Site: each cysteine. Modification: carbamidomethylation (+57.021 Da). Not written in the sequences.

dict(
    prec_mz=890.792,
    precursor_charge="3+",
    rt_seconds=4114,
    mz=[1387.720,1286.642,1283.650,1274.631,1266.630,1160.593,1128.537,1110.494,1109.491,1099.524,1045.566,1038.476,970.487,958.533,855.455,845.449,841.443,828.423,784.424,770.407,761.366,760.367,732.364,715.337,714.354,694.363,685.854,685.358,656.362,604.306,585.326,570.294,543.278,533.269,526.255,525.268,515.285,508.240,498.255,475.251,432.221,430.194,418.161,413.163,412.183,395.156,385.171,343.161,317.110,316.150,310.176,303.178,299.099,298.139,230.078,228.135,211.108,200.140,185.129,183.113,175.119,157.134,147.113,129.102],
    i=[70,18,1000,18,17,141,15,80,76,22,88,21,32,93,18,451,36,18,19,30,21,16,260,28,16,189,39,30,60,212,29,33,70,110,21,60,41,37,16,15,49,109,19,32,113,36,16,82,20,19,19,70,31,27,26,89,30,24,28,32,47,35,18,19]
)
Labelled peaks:
175.119	y1 +R
303.178	y2 +Q
432.221	y3 +E
533.269	y4 +T
604.306	y5 +A
732.364	y6 +Q
845.449	y7 +L
958.533	y8 +I
1045.566	y9 +S
1160.593	y10 +D
1274.631	y11 +N
1387.720	y12 +L
694.363	y12(2+)
714.354	y6-H2O
715.337	y6-NH3
828.423	y7-NH3
685.358	y12-H2O(2+)
685.854	y12-NH3(2+)
200.140	int LN-CO
228.135	int LN
230.078	int ND
298.139	int DSI-H2O
299.099	int NDS-H2O
316.150	int DSI
317.110	int NDS
343.161	int LND
430.194	int LNDS
Peptide: [Carbamyl]-N[Deamidated]RDLKDEIVRLNDSILQATEQR
Confidence: 0.75
Alternatives: [Carbamyl]-NRDLKDEIVRLNDSILQATEQR selected as M+1, 0.10
The 1 Da shift has two readings: isotope or deamidation.
Protein: Desmoplakin (DSP, P15924)
Location: 1246-1267
Organism: Homo sapiens
Neutral mass: 2669.354 Da

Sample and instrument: The biological material was derived from Homo sapiens. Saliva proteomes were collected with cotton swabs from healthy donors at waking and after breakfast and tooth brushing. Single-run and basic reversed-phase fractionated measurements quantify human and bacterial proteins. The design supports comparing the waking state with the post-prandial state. Fragmentation: HCD.